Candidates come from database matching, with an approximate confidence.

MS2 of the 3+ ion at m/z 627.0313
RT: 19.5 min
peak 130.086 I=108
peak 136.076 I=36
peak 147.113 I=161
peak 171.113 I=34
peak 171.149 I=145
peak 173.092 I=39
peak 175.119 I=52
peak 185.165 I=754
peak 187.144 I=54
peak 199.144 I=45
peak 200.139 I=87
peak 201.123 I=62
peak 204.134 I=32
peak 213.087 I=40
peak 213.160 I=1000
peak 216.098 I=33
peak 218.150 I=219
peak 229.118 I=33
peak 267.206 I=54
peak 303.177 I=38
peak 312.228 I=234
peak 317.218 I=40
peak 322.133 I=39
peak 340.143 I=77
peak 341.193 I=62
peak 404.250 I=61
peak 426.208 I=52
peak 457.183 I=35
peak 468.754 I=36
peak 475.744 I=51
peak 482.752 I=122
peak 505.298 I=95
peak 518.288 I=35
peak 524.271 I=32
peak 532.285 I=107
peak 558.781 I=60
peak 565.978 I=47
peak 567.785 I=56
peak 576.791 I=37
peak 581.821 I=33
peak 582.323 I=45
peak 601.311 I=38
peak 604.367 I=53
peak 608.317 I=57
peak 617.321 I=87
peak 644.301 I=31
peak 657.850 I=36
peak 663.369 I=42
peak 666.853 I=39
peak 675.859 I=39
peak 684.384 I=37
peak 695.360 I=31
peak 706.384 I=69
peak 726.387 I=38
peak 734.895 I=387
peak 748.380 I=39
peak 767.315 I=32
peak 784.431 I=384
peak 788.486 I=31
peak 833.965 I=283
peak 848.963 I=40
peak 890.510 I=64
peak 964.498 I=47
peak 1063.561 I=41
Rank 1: VLVVGSGGREHAIVTSVAK
Confidence: very strong
Alternative assignments: none in contention
Modifications: none
Chemical formula: C82H143N25O25
Theoretical neutral mass: 1878.0687 Da
Precursor error: +1.8 ppm
Share of listed intensity explained: 70%
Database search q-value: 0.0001
Protein: Phosphoribosylamine--glycine ligase (purD, C7G6J6)
Location: 3-21
Taxon: Roseburia intestinalis
Residues the ladder does not order: S6-H11
Matched peaks:
peak 130.086 I=108 "y1-NH3"
peak 136.076 I=36 "unknown"
peak 147.113 I=161 "y1"
peak 171.113 I=34 "int(VA)"
peak 171.149 I=145 "int(VV-CO)"
peak 173.092 I=39 "unknown"
peak 175.119 I=52 "unknown"
peak 185.165 I=754 "a2"
peak 187.144 I=54 "unknown"
peak 199.144 I=45 "int(VV)"
peak 200.139 I=87 "y2-H2O"
peak 201.123 I=62 "y2-NH3"
peak 204.134 I=32 "unknown"
peak 213.087 I=40 "unknown"
peak 213.160 I=1000 "b2"
peak 216.098 I=33 "unknown"
peak 218.150 I=219 "y2"
peak 229.118 I=33 "unknown"
peak 267.206 I=54 "unknown"
peak 303.177 I=38 "unknown"
peak 312.228 I=234 "b3"
peak 317.218 I=40 "y3"
peak 322.133 I=39 "unknown"
peak 340.143 I=77 "unknown"
peak 341.193 I=62 "unknown"
peak 404.250 I=61 "y4"
peak 426.208 I=52 "unknown"
peak 457.183 I=35 "unknown"
peak 468.754 I=36 "unknown"
peak 475.744 I=51 "unknown"
peak 482.752 I=122 "unknown"
peak 505.298 I=95 "y5"
peak 518.288 I=35 "unknown"
peak 524.271 I=32 "unknown"
peak 532.285 I=107 "unknown"
peak 558.781 I=60 "unknown"
peak 565.978 I=47 "unknown"
peak 567.785 I=56 "unknown"
peak 576.791 I=37 "unknown"
peak 581.821 I=33 "b12^2"
peak 582.323 I=45 "b12^2 M+1"
peak 601.311 I=38 "unknown"
peak 604.367 I=53 "y6"
peak 608.317 I=57 "unknown"
peak 617.321 I=87 "unknown"
peak 644.301 I=31 "unknown"
peak 657.850 I=36 "unknown"
peak 663.369 I=42 "unknown"
peak 666.853 I=39 "unknown"
peak 675.859 I=39 "unknown"
peak 684.384 I=37 "unknown"
peak 695.360 I=31 "unknown"
peak 706.384 I=69 "y14^2"
peak 726.387 I=38 "y15-NH3^2"
peak 734.895 I=387 "y15^2"
peak 748.380 I=39 "unknown"
peak 767.315 I=32 "unknown"
peak 784.431 I=384 "y16^2"
peak 788.486 I=31 "y8"
peak 833.965 I=283 "y17^2"
peak 848.963 I=40 "unknown"
peak 890.510 I=64 "y18^2"
peak 964.498 I=47 "unknown"
peak 1063.561 I=41 "unknown"

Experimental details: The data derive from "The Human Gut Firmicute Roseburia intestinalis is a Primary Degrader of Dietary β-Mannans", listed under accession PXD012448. Taxonomy: Roseburia intestinalis L1-82. Mid-exponential cultures; bead-beating lysis, TCA precipitation, SDS-PAGE cut into five slices, in-gel tryptic digestion, C18 ZipTip desalting; nanoLC-MS/MS on Q Exactive; MaxQuant label-free quantification. Sample details: strain: L1-82; genome: PRJNA30005; medium: YCFA with 0.5% glucose; time: mid-exponential phase. Cleavage enzyme: trypsin. Instrument and fragmentation method: Q Exactive, HCD.